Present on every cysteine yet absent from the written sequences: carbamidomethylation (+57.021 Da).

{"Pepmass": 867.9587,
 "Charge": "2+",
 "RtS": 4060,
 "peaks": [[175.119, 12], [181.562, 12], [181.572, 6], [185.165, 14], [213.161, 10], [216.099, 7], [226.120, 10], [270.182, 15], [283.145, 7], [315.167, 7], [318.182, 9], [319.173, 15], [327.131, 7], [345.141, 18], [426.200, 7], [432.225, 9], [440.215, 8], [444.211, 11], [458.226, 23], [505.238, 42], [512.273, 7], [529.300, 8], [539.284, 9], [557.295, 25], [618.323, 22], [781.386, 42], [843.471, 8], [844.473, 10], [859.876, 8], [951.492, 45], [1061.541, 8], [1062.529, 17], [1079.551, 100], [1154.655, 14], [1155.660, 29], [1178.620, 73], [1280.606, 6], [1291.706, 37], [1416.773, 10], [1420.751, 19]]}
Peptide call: VSGAELVQK[Acetyl]YIGEGSR (99%)
Molecular formula: C75H123N21O26 | Share of listed intensity explained: 75% | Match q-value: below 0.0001 | Protein: 26S proteasome regulatory subunit 8 homolog (RPT6, Q01939) | Taxon: Saccharomyces cerevisiae
Annotation: y9 = 1079.551, y10 = 1178.620, y8 = 951.492, y7 = 781.386, y5 = 505.238, y11 = 1291.706, b6 = 557.295, y6 = 618.323, y12 = 1420.751, internal SGAE = 345.141, y9-NH3 = 1062.529, y3 = 319.173, internal LV-CO = 185.165, y1 = 175.119, b5 = 444.211, b3-H2O = 226.120, internal LV = 213.161, b6-H2O = 539.284, a6 = 529.300, y9-H2O = 1061.541, b4 = 315.167, b5-H2O = 426.200, internal SGA = 216.099

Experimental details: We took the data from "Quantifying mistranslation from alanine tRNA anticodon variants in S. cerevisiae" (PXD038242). Sampled organism(s): Saccharomyces cerevisiae. Sample conditions: material: cells; medium: medium lacking leucine and uracil. Digestion: trypsin. Instrument and fragmentation method: Orbitrap Eclipse, HCD.